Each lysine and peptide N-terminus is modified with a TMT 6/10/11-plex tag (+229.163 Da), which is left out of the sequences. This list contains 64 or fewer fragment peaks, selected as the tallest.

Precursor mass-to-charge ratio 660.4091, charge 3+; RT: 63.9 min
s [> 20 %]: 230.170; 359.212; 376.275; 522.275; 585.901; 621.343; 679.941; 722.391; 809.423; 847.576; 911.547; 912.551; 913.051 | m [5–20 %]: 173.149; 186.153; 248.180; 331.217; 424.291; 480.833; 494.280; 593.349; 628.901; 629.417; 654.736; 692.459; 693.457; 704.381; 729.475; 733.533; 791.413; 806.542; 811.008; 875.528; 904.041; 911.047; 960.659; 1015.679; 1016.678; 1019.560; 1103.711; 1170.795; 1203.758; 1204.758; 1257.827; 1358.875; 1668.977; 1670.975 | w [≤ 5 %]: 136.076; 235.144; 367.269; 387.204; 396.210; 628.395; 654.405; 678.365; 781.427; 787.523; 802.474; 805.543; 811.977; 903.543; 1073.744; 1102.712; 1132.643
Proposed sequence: EYVTSPIINKK (confidence 99%)
Modifications: only the fixed ones; Mass error: -0.8 ppm; Organism: Drosophila melanogaster; Observed mass: 1978.205 Da; Residues the ladder does not order: none
Annotated peaks:
  136.076 immonium Y
  230.170 tag ion
  331.217 a1+
  359.212 b1+
  367.269 y2++
  376.275 y1+
  424.291 y3++
  480.833 y4++
  494.280 a2+
  522.275 b2+
  585.901 y6++
  593.349 a3+
  621.343 b3+
  629.417 y7++
  654.405 p-H2O+++
  654.736 p-NH3+++
  679.941 y8++
  704.381 b4-H2O+
  722.391 b4+
  729.475 y9++
  733.533 y2+
  781.427 a5+
  791.413 b5-H2O+
  802.474 b10++
  809.423 b5+
  811.008 y10++
  847.576 y3+
  960.659 y4+
  1019.560 b7+
  1073.744 y5+
  1132.643 b8+
  1170.795 y6+
  1257.827 y7+
  1358.875 y8+

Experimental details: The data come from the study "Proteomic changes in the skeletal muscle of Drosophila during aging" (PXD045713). Origin (species): Drosophila melanogaster. Recorded for this sample: run type: fraction series; strain: w1118; material: thorax (skeletal muscle), male; mixed conditions: age 1 week and 8 weeks; fraction: 3. The digest was prepared with trypsin. Acquisition details: instrument Orbitrap Fusion, fragmentation HCD.